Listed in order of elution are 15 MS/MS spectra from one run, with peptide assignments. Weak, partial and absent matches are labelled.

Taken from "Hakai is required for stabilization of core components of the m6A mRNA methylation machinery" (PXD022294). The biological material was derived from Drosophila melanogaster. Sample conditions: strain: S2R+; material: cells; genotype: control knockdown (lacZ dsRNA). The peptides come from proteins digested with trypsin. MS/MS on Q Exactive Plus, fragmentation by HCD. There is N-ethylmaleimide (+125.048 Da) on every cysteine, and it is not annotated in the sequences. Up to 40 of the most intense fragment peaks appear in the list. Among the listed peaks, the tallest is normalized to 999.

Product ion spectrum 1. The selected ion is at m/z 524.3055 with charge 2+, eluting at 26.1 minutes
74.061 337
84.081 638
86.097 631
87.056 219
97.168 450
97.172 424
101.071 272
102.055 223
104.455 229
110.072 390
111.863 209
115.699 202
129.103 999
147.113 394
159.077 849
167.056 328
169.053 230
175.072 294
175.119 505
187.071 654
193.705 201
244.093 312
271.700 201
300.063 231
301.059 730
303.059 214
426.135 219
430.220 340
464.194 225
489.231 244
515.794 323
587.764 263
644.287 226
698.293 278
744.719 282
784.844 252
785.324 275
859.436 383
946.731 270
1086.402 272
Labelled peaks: -
Top candidate: no confident match

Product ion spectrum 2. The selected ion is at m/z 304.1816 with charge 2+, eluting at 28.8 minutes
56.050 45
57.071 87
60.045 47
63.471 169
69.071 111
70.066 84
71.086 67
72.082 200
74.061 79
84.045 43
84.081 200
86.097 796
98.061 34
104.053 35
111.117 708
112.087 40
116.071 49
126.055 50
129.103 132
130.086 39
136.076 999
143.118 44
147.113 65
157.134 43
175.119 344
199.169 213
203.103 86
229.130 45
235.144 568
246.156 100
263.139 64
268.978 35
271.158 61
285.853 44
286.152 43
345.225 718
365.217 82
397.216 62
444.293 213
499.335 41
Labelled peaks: -
Top candidate: no confident match

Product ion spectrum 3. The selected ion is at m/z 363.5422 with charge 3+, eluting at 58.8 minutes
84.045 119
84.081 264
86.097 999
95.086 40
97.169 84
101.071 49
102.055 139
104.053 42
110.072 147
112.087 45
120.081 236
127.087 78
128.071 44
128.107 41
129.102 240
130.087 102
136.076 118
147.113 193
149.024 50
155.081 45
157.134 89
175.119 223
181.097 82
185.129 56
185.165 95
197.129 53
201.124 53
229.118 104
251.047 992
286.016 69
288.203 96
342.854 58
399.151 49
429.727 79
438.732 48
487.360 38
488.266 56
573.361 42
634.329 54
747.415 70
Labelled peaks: -
Top candidate: unknown

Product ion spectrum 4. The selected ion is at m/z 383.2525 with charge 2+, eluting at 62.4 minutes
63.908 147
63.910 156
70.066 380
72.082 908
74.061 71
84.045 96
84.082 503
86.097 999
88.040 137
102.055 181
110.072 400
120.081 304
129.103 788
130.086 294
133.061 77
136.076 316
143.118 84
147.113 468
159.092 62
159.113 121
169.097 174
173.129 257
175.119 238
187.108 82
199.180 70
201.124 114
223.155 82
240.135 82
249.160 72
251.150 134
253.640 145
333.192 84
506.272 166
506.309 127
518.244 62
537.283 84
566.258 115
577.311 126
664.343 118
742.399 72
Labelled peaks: 147.113 y1 +K; 251.150 b2 +HL; 506.309 b5 +LAA; 129.103 y1-H2O; 130.086 y1-NH3; 223.155 a2; 84.082 imm(K-NH3); 86.097 imm(L/I); 110.072 imm(H)
Top candidate: HLLAAIK, toss-up

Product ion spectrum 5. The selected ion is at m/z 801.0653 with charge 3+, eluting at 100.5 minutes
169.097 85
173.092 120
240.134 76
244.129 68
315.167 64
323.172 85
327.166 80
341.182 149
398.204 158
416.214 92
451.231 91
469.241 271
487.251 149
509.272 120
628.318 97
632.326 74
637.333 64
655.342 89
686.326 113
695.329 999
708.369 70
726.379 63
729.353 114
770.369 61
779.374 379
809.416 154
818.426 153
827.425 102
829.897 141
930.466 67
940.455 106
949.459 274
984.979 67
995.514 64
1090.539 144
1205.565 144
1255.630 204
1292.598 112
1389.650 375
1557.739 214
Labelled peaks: -
Top candidate: no peptide assigned

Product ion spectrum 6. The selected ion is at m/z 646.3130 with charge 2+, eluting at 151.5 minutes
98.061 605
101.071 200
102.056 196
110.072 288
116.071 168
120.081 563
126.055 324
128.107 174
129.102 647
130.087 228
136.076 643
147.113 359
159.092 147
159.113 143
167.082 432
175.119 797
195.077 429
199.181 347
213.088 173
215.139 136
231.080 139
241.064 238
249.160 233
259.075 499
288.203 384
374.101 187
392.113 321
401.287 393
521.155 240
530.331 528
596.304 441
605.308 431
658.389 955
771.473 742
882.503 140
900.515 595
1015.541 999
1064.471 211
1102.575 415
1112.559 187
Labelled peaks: -
Top candidate: no peptide assigned

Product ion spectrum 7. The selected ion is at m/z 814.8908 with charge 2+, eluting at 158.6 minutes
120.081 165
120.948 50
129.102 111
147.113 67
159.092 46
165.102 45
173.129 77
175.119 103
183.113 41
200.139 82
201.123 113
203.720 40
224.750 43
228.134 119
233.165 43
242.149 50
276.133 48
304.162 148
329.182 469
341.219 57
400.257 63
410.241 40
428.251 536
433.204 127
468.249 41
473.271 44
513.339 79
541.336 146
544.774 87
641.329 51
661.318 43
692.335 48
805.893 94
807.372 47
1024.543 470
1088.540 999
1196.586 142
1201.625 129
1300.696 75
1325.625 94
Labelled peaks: 175.119 y1 +R; 304.162 y2 +E; 433.204 y3 +E; 661.318 y5 +LD; 1196.586 b10; 1325.625 b11 +E; 805.893 parent-H2O(2+)
Top candidate: (pyro)-QLRDLETELDEER, likely
Probable second peptide in the scan: SLQVIPLADEM(ox)LQR/2 at m/z 814.94, with 201.123 b2; 329.182 b3; 428.251 b4; 541.336 b5; 807.372 y6; 1088.540 y9; 1201.625 y10; 1300.696 y11

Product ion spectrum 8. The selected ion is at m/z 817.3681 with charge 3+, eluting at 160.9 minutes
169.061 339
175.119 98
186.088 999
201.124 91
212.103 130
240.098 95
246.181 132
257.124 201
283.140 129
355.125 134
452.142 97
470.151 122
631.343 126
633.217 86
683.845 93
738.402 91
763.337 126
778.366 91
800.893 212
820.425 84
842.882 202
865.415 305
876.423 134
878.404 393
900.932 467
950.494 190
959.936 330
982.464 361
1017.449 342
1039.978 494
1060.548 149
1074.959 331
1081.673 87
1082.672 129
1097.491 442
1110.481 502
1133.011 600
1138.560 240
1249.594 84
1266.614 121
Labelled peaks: -
Top candidate: unassigned

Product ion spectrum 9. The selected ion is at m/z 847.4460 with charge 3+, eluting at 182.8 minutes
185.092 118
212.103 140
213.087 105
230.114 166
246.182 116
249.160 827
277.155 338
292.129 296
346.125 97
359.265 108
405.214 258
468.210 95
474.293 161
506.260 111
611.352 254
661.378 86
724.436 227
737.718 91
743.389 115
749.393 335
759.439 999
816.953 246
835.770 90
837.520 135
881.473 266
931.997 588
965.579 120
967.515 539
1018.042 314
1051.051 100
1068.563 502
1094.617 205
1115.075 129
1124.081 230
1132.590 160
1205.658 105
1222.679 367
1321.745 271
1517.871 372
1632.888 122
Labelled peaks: -
Top candidate: no reliable match

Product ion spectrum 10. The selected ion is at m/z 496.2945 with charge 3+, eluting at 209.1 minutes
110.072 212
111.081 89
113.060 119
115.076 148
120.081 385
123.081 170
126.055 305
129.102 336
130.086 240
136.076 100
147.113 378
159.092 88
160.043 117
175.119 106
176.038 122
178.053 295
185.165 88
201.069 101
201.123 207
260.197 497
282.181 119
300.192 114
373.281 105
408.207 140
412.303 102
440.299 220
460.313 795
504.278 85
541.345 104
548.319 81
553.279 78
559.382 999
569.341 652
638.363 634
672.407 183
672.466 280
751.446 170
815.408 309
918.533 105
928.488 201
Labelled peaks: -
Top candidate: no peptide assigned

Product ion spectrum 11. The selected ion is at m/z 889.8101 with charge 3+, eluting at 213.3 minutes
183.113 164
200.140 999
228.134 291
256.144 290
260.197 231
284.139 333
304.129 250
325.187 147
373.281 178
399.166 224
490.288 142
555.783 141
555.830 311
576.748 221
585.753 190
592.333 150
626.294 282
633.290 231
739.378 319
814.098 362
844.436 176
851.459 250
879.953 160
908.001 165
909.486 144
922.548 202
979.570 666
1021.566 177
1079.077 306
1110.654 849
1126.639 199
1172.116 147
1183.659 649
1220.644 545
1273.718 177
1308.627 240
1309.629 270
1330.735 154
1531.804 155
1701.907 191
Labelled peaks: -
Top candidate: not identified
A peptide near this m/z would explain some peaks: NLPWNGGIIGLNSFGFGGANAHVILK/3 at m/z 889.48, with 228.134 b2; 260.197 y2; 325.187 b3; 373.281 y3; 922.548 y9; 979.570 y10; 1126.639 y11; 1183.659 y12; 1330.735 y13; 1531.804 y15; 1701.907 y17

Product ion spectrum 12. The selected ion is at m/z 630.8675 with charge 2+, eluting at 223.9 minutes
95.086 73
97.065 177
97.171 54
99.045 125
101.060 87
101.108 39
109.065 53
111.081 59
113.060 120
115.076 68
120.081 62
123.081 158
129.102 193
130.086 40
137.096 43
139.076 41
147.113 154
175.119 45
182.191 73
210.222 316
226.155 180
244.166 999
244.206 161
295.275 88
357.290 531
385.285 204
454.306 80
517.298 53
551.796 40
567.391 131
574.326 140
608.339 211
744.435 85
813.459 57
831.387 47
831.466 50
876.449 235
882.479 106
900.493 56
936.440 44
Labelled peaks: -
Top candidate: unknown

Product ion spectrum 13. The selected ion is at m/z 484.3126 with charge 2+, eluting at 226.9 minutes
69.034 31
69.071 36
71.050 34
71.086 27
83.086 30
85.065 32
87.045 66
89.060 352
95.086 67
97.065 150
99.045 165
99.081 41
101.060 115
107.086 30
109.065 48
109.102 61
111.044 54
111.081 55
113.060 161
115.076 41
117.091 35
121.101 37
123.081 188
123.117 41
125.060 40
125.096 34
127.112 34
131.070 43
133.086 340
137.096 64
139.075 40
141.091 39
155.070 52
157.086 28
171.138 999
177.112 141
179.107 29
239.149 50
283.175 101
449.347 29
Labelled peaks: -
Top candidate: unassigned

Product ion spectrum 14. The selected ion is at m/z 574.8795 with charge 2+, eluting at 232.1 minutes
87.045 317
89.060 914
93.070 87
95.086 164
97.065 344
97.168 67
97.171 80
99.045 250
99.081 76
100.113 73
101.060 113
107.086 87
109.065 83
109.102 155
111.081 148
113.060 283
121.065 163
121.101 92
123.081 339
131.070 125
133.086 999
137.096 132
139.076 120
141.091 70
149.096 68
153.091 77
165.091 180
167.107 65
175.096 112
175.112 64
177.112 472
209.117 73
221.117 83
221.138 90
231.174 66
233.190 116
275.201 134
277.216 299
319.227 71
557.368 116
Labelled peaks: -
Top candidate: no confident match

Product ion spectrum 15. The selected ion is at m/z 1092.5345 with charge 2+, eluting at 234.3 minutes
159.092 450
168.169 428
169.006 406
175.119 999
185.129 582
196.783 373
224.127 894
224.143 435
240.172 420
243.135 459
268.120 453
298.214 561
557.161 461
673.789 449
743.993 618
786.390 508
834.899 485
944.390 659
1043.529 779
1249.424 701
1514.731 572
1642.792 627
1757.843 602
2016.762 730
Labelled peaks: -
Top candidate: no confident match